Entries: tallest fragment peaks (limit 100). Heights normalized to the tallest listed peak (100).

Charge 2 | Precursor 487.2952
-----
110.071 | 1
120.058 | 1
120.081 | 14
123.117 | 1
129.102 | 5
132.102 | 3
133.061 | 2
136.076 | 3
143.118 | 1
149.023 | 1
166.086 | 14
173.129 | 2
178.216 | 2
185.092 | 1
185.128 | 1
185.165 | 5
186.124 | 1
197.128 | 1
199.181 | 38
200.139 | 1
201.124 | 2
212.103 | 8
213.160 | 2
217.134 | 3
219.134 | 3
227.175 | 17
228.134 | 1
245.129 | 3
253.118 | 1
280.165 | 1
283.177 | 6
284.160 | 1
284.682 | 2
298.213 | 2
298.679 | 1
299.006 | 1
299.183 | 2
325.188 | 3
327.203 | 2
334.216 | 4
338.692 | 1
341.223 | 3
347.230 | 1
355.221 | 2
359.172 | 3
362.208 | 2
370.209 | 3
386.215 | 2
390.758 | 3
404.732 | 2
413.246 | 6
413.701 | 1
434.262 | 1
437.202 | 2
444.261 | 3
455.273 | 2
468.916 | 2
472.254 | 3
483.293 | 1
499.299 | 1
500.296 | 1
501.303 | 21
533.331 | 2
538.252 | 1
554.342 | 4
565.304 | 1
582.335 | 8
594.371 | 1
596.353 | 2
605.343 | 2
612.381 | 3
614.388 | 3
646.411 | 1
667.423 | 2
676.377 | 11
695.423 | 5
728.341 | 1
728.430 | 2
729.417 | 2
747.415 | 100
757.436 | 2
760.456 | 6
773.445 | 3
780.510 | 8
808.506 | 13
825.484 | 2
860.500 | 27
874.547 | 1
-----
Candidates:
* ILAARSPVF	0.99
Chemical formula: C46H76N12O11
Error: +0.2 ppm
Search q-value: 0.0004
Taxon: Homo sapiens
Order not fixed by the main ion series: R5-S6
Annotation:
166.09: y1
362.21: y3
605.34: y5
676.38: y6
338.69: y6++
747.42: y7
860.50: y8
227.18: b2
298.21: b3
612.38: b6
355.22: b7++
808.51: b8
594.37: b6-H2O
199.18: a2
780.51: a8
185.09: SP internal
185.13: LA internal
197.13: PV internal
284.16: SPV internal
299.18: AAR internal
386.22: AARS internal
120.08: immonium F

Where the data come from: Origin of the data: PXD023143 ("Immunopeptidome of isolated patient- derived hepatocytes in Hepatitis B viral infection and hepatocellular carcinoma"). Sample: Homo sapiens. The sample: extract: HLA-I bound peptides (immunoprecipitation). No protease was added before measurement. Fragmentation by HCD; spectra measured on Orbitrap Fusion Lumos.